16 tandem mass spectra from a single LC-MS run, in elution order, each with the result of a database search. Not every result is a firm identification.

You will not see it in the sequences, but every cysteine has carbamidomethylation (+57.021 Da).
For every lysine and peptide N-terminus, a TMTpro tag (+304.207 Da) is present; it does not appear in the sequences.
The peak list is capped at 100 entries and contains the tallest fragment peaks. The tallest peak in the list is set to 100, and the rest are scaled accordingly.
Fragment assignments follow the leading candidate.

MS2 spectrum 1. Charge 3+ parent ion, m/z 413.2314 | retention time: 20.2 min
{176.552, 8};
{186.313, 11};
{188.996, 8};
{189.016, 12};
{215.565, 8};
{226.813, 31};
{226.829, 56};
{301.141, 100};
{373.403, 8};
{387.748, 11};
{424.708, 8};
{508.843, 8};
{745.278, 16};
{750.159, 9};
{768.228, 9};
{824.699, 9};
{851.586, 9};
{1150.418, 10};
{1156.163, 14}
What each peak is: no ion series assigned
Proposed peptide: not identified

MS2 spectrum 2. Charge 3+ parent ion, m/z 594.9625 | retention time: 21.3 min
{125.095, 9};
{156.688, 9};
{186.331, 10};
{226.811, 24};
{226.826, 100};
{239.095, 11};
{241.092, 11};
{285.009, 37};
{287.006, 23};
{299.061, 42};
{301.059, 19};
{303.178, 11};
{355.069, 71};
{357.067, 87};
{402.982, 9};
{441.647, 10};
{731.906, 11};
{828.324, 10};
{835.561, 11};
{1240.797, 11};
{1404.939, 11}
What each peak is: no ion series assigned
Proposed peptide: unknown

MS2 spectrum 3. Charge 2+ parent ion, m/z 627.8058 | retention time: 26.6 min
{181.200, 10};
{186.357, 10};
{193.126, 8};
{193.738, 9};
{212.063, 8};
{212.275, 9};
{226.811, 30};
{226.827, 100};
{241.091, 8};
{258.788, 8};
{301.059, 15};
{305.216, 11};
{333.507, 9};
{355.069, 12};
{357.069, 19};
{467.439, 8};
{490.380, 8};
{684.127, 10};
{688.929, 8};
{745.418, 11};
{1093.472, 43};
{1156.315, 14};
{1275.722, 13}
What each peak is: no ion series assigned
Proposed peptide: no peptide assigned

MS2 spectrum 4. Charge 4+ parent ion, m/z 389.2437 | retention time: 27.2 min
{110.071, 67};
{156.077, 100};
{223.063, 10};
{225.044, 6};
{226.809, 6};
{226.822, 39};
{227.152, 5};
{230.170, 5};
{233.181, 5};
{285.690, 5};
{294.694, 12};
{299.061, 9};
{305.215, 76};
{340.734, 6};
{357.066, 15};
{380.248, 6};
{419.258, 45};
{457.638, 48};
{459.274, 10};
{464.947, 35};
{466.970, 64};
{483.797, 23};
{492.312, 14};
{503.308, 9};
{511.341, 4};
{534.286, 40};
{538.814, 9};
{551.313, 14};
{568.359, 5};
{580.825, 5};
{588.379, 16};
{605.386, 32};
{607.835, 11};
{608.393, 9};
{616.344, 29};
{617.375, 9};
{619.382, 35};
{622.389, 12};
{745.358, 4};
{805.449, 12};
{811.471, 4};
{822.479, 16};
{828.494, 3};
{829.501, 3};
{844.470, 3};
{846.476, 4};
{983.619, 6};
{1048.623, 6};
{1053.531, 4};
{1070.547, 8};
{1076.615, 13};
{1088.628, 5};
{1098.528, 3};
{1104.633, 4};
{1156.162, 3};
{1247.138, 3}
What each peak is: no ion series assigned
Proposed peptide: no peptide assigned

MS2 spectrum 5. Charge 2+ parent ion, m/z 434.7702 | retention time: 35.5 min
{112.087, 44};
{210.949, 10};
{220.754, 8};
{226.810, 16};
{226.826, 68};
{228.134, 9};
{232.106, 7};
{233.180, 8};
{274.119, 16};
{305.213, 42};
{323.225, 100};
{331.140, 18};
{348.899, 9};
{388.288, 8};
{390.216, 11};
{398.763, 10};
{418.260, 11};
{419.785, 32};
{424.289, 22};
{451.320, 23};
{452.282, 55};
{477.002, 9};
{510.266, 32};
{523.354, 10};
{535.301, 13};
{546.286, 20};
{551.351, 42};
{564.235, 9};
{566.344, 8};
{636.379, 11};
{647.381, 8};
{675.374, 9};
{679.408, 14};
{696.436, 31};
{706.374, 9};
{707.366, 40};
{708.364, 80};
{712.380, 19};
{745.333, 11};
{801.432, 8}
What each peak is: no ion series assigned
Proposed peptide: none found

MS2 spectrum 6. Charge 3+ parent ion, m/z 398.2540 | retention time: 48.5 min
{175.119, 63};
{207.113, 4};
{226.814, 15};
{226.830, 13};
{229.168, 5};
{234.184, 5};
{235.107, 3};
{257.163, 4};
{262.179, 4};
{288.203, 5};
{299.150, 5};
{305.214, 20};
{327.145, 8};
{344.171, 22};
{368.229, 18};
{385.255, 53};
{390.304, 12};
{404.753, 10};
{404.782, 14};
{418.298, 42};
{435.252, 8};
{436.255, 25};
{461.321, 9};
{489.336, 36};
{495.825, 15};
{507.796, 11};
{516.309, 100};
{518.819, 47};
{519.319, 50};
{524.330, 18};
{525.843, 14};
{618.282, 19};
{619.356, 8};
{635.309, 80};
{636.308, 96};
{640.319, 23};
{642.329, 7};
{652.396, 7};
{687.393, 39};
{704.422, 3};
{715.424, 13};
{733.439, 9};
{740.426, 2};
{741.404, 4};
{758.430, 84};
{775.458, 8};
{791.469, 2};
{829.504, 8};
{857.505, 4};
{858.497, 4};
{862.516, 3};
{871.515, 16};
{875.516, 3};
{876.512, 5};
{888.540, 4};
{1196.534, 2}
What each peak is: 175.119 y1 +R, 288.203 y2 +L, 385.255 y3 +P, 704.422 y5 +YR, 775.458 y6 +A, 418.298 b1 +L, 489.336 b2 +A, 652.396 b3 +Y, 404.753 b4^2 +R, 368.229 y3-NH3, 524.330 y4-NH3, 687.393 y5-NH3, 758.430 y6-NH3, 791.469 b4-NH3, 390.304 a1, 305.214 tag ion
Proposed peptide: LAYRPLR (fairly high)

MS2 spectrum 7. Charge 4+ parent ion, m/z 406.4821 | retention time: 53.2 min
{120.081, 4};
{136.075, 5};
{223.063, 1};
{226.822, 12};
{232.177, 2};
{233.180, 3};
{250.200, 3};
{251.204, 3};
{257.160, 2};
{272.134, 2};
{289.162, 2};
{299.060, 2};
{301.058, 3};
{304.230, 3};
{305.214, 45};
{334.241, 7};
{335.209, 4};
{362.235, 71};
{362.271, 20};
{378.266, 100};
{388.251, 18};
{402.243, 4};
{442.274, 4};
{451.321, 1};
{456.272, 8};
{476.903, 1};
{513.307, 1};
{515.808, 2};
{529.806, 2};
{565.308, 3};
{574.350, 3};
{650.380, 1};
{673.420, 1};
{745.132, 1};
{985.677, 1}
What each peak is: 289.162 y2 +NR, 402.243 y3 +L, 565.308 y4 +Y, 335.209 b3^2 +RAH, 456.272 b5^2 +LE, 529.806 b6^2 +F, 272.134 y2-NH3, 120.081 F immonium, 136.075 Y immonium, 305.214 tag ion
Proposed peptide: RAHLEFYLNR (fairly high)

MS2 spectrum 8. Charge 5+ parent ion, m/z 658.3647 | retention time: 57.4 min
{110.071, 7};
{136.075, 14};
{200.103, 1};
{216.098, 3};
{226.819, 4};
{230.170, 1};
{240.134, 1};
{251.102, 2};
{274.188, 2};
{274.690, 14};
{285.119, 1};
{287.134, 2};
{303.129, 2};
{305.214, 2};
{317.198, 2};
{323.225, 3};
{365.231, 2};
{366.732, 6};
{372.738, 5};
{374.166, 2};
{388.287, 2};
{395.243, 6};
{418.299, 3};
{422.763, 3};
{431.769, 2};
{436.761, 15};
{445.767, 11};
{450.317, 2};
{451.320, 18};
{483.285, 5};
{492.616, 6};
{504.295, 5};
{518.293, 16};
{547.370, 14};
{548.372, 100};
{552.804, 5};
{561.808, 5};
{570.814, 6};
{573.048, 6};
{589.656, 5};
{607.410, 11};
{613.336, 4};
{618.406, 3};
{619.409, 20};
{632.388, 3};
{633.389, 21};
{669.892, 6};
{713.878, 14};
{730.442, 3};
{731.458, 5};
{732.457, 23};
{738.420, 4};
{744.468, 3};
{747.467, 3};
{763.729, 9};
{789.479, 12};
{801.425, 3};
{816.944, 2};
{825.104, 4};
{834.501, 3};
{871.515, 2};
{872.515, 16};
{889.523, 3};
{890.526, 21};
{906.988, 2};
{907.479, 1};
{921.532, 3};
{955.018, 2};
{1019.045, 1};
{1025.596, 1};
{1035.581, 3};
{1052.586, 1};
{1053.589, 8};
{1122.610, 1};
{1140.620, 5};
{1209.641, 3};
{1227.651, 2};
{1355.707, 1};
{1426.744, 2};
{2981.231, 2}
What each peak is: no ion series assigned
Proposed peptide: unassigned
Part of the spectrum fits: LSGAVGTYSSQAPK (3+), giving 451.320 y1, 548.372 y2, 619.409 y3, 633.389 b4, 732.457 b5, 747.467 y4, 789.479 b6, 834.501 y5, 890.526 b7, 921.532 y6, 1053.589 b8, 1140.620 b9, 1227.651 b10, 1355.707 b11, 1426.744 b12

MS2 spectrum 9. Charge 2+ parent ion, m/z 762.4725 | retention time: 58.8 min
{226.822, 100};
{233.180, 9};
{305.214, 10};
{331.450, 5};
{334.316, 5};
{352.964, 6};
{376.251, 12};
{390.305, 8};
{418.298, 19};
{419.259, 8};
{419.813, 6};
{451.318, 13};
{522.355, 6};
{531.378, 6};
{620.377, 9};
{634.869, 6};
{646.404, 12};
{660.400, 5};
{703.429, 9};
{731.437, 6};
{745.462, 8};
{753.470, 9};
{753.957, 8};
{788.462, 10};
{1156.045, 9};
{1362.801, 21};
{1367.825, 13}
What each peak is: no ion series assigned
Proposed peptide: unassigned

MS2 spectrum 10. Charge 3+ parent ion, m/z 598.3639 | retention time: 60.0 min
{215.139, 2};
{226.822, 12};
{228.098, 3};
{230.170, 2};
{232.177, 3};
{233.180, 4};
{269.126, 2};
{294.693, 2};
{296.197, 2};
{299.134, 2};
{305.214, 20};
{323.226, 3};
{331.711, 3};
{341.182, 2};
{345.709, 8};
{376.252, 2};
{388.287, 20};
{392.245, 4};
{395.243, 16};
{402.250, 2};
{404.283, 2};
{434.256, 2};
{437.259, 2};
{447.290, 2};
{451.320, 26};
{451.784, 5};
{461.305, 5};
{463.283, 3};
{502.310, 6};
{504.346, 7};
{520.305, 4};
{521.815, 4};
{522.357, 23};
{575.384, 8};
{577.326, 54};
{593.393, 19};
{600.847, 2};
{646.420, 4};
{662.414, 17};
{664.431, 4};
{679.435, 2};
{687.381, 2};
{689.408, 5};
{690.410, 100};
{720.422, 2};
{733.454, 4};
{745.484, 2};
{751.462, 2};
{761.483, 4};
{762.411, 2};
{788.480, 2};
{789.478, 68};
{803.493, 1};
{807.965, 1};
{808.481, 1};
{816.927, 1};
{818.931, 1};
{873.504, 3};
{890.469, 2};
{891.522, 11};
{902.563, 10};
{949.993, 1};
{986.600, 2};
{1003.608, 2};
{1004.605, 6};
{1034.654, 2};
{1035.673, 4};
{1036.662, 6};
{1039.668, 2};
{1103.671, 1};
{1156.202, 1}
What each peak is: no ion series assigned
Proposed peptide: none found

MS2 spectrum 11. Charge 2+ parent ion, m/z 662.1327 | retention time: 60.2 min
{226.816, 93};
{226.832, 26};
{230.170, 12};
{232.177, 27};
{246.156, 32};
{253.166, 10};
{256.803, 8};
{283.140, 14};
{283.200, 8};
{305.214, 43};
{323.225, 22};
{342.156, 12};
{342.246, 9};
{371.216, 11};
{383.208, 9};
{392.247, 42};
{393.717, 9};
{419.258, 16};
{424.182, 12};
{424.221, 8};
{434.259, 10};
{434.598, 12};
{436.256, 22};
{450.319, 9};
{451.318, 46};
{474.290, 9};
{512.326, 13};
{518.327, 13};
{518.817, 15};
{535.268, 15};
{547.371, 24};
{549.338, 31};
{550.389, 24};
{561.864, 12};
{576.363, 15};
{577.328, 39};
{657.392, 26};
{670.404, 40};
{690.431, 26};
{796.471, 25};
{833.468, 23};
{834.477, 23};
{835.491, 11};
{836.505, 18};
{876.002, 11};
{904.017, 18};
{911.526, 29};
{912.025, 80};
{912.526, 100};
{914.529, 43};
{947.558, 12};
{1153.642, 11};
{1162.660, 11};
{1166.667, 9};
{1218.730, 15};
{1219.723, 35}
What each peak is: no ion series assigned
Proposed peptide: none found

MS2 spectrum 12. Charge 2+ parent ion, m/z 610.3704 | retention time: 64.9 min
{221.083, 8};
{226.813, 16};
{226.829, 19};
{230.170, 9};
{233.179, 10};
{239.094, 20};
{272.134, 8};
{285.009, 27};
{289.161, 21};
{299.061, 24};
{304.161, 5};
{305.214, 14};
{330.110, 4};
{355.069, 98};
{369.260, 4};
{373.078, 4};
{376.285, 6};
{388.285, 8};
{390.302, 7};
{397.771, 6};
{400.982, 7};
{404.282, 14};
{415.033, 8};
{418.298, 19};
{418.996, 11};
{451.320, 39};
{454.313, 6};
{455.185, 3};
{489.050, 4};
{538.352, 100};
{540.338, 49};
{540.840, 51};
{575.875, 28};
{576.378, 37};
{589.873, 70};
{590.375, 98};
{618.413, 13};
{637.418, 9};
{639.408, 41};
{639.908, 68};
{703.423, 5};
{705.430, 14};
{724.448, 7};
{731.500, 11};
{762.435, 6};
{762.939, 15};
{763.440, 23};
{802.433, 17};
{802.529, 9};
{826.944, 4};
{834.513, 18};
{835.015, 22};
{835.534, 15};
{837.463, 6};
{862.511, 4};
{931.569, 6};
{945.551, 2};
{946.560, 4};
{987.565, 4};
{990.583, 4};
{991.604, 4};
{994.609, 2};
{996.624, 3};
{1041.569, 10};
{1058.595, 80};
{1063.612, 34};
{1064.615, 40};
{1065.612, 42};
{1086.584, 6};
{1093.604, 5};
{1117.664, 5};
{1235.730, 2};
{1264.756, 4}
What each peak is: 289.161 y2 +NR, 802.433 y7, 418.298 b1 +I, 618.413 b3 +IS, 731.500 b4 +L, 802.529 b5 +A, 931.569 b6 +E, 272.134 y2-NH3, 390.302 a1, 305.214 tag ion
Proposed peptide: IISLAENR (low)

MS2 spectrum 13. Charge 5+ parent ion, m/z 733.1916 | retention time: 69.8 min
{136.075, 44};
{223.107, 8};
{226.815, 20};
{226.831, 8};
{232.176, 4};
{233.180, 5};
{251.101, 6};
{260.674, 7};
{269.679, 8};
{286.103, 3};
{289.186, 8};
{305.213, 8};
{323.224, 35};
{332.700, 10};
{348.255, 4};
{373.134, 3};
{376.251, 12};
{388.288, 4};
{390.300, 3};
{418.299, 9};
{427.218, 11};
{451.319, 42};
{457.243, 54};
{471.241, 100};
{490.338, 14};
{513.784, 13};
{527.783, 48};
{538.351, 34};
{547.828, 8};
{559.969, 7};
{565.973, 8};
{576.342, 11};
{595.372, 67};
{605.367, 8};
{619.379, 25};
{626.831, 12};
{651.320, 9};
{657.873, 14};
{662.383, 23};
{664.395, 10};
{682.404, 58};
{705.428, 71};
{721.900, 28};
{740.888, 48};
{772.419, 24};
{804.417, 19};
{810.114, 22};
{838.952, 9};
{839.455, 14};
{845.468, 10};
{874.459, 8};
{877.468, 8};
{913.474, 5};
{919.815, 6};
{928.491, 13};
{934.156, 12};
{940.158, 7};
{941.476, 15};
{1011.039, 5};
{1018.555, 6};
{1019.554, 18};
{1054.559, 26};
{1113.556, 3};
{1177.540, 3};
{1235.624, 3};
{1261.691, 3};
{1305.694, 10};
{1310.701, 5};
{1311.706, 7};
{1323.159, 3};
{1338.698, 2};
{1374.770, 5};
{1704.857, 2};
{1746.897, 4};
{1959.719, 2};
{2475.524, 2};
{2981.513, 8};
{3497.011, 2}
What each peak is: no ion series assigned
Proposed peptide: unknown

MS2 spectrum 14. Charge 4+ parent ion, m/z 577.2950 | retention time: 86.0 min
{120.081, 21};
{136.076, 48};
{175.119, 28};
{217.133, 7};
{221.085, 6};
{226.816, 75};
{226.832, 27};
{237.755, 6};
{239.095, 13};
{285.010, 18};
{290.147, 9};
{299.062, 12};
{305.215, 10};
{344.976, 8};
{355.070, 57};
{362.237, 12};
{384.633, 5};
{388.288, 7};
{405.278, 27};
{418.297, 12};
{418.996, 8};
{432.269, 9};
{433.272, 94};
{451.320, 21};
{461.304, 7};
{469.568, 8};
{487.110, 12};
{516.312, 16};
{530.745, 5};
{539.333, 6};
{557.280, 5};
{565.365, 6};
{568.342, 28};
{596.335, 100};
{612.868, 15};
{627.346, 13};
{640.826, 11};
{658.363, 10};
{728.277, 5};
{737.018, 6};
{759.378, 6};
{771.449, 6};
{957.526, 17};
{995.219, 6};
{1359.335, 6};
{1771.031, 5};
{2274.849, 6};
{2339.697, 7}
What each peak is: no ion series assigned
Proposed peptide: no peptide assigned

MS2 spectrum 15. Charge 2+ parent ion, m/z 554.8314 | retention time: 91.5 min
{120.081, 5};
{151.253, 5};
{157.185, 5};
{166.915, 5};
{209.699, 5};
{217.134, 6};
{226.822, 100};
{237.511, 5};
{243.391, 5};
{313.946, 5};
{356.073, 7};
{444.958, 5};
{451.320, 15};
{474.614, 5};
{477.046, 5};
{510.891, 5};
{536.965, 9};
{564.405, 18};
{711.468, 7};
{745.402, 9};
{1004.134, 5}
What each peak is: no ion series assigned
Proposed peptide: none found

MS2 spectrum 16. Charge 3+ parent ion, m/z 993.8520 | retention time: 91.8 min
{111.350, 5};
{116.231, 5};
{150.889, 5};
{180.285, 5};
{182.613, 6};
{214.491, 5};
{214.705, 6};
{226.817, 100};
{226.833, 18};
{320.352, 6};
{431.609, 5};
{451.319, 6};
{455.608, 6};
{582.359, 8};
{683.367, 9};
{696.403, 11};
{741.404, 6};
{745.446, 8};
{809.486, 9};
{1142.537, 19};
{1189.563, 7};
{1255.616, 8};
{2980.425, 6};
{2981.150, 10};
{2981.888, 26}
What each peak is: 451.319 y1 +K, 582.359 y2 +M, 696.403 y3 +N, 809.486 y4 +L, 683.367 b4, 1142.537 b8, 1255.616 b9 +I
Proposed peptide: AGYSWSGEIPSGLDGFELLNMK (fairly high)

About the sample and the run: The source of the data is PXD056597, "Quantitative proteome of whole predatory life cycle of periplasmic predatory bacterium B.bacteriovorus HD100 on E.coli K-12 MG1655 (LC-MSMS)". The sample analysed here came from Bdellovibrio bacteriovorus HD100. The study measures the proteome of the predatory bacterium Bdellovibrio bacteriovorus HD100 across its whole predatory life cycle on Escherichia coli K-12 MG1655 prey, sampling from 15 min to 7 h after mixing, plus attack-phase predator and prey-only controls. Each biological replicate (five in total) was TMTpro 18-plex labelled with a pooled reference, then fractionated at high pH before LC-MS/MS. Protease for the digest: trypsin. The experiment used Orbitrap Fusion Lumos as its mass spectrometer.